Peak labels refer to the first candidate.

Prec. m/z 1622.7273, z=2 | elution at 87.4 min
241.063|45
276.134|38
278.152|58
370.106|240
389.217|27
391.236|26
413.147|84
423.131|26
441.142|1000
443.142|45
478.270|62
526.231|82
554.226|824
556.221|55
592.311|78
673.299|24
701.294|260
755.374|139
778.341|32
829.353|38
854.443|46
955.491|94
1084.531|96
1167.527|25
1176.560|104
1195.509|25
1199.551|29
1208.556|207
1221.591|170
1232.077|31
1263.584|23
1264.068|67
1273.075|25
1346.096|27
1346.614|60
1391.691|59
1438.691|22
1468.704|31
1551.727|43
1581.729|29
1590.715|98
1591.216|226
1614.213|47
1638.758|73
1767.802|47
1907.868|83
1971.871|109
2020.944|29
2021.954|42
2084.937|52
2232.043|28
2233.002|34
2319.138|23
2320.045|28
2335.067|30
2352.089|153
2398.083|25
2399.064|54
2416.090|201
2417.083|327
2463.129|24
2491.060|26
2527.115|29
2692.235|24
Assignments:
- b2, 241.063
- internal-FQ, 276.134
- y2, 278.152
- b3, 370.106
- internal-LFQ, 389.217
- y3, 391.236
- a4, 413.147
- b4-H2O, 423.131
- b4, 441.142
- y4, 478.270
- a5, 526.231
- b5, 554.226
- y5, 592.311
- a6, 673.299
- b6, 701.294
- y6, 755.374
- b7, 829.353
- y7, 854.443
- y8, 955.491
- y9, 1084.531
- y21-H2O++, 1199.551
- y21++, 1208.556
- y10, 1221.591
- y22-H2O++, 1263.584
- y22-NH3++, 1264.068
- y12, 1391.691
- y13, 1551.727
- precursor-CH4SO++, 1590.715
- precursor-CH4SO++ isotope, 1591.216
- precursor-NH3++, 1614.213
- y14, 1638.758
- y15, 1767.802
- y17-CH4SO, 1907.868
- y17, 1971.871
- y18-CH4SO, 2020.944
- y18-CH4SO isotope, 2021.954
- y18, 2084.937
- y21-CH4SO, 2352.089
- y21-H2O, 2398.083
- y21-NH3, 2399.064
- y21, 2416.090
- y21 isotope, 2417.083
- y22-NH3, 2527.115
Candidate peptides:
1. C[Pyro-carbamidomethyl]PEALFQPSFLGM[Oxidation]ESC[Carbamidomethyl]GIHETVYNSIMK | 0.75
Observed mass: 3243.440 Da

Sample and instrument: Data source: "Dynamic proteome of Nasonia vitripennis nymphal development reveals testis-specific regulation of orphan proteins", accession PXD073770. The sample derives from Nasonia vitripennis. Protease used: trypsin. MS used: Q Exactive HF.